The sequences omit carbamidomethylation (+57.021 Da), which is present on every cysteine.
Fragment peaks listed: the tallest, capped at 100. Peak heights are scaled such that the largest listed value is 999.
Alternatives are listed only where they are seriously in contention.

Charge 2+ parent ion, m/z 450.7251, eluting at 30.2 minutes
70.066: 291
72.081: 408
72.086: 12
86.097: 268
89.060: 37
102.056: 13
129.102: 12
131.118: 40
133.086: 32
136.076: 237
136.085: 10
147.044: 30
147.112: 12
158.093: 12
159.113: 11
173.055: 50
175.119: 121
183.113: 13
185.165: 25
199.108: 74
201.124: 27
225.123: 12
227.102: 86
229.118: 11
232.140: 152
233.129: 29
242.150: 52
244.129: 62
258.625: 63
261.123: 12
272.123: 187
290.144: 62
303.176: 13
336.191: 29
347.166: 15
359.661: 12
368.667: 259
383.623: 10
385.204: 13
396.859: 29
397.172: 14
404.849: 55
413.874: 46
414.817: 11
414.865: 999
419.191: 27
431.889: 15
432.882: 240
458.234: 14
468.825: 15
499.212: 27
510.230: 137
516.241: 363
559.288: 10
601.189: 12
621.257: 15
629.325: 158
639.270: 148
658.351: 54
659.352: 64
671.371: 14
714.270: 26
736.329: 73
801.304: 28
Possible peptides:
1) DGVLPEDR, 99%
Formula: C37H61N11O15 | Mass error: +0.9 ppm | Explained intensity: 39% | Bonds covered: 6 of 7 | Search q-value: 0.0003 | Protein: Tyrosine-protein kinase Mer (Mertk, Q60805) | Location: 949-956 | Species: Mus musculus | Observed mass: 899.436 Da
Labelled peaks:
m/z 70.066: immonium P
m/z 72.081: immonium V
m/z 86.097: immonium L/I
m/z 102.056: immonium E
m/z 158.093: y1-NH3+
m/z 173.055: b2+
m/z 175.119: y1+
m/z 244.129: a3+
m/z 258.625: y4++
m/z 272.123: b3+
m/z 290.144: y2+
m/z 385.204: b4+
m/z 419.191: y3+
m/z 499.212: y4-NH3+
m/z 516.241: y4+
m/z 629.325: y5+
Likely interfering peptide: YPEYDGR, 2+, precursor 450.20. Ions: y2+ 232.140, b2+ 261.123, y3+ 347.166, y4+ 510.230, y5+ 639.270, y6+ 736.329

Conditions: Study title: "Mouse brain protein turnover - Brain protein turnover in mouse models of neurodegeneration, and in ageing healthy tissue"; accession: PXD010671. The biological material was derived from Mus musculus. Experimental condition: medium: heavy lysine (13C6-lysine) diet. The digestion used trypsin. These are HCD spectra acquired on Q Exactive.